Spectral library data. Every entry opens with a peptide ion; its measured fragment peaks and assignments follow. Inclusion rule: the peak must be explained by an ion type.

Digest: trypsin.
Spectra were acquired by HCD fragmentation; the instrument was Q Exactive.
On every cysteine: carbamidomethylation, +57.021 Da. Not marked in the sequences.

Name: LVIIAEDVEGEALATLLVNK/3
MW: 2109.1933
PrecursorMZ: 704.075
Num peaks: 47
147.113 21 y1
157.133 25 internal IA-CO
159.076 11 internal EG-CO
173.092 12 internal AT
185.128 29 internal IA
185.165 79 a2
187.071 32 internal EG
187.144 12 internal TL-CO
199.180 75 internal II-CO
201.087 18 internal AE
201.123 11 internal VE-CO
213.159 95 b2
215.139 25 internal TL
227.175 92 internal II
229.118 18 internal VE
244.128 22 y2-NH3
245.076 14 internal ED
258.108 15 internal GEA
261.155 93 y2
268.165 34 internal LAT-H2O
286.175 19 internal LAT
298.103 14 internal AED-H2O
298.212 16 internal IIA
314.170 14 internal IAE
316.113 32 internal AED
326.243 57 b3
328.222 17 internal TLL
343.197 10 y3-NH3
344.145 14 internal EDV
360.223 73 y3
397.280 15 internal VIIA
399.260 22 internal LATL
415.181 18 internal AEDV
427.254 14 internal IIAE
429.197 17 internal IAED
439.327 16 b4
473.307 43 y4
510.364 11 b5
586.392 27 y5
639.407 11 b6
687.438 67 y6
740.470 12 y7-H2O
754.432 26 b7
758.475 100 y7
871.560 37 y8
942.596 22 y9
1128.659 13 y11
ID confidence: 99%